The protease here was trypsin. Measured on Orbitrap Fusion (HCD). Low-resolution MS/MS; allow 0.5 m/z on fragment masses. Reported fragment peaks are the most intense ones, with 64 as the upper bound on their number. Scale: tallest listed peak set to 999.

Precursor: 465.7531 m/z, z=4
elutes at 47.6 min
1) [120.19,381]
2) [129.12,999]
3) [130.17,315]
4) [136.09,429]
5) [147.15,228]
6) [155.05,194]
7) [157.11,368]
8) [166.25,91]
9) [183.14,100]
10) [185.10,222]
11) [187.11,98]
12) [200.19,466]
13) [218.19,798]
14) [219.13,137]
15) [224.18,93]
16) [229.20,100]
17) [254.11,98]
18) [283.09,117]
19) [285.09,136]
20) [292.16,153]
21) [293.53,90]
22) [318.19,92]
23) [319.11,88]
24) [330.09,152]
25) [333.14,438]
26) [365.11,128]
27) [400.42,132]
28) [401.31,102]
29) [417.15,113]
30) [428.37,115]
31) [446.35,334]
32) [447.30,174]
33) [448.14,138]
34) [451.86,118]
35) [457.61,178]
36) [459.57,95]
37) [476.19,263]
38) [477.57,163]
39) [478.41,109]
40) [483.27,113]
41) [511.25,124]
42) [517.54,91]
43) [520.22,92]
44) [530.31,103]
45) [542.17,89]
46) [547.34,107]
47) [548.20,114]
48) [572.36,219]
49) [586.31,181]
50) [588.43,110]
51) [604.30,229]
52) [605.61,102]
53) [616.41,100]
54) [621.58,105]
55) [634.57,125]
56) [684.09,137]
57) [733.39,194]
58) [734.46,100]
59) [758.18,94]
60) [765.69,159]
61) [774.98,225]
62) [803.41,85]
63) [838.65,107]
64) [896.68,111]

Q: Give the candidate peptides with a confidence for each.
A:
#1 GAALYKDKVYFGTLDAK 99%

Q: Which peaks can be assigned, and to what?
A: 129.12 is b2; 218.19 is y2; 200.19 is b3; 333.14 is y3; 136.09 is Y immonium; 120.19 is F immonium; 157.11 is b4++; 446.35 is y4; 476.19 is b5; 604.30 is y6 or b6; 147.15 is y1; 733.39 is y7-H2O; 586.31 is y6-H2O or b6-H2O; 547.34 is y5; 530.31 is y5-NH3; 734.46 is y7-H2O isotope

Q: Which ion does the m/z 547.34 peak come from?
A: The ion y5 gives the peak at m/z 547.34; it corresponds to the last 5 residues (TLDAK), charge 1+.

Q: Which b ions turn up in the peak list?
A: b2, b3, b4 and b5.

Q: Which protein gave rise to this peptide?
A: Dehydrogenase (BK022_18175, A0A1S1P2Q2), residues 137 to 153 (other genes whose proteins hold it: 1).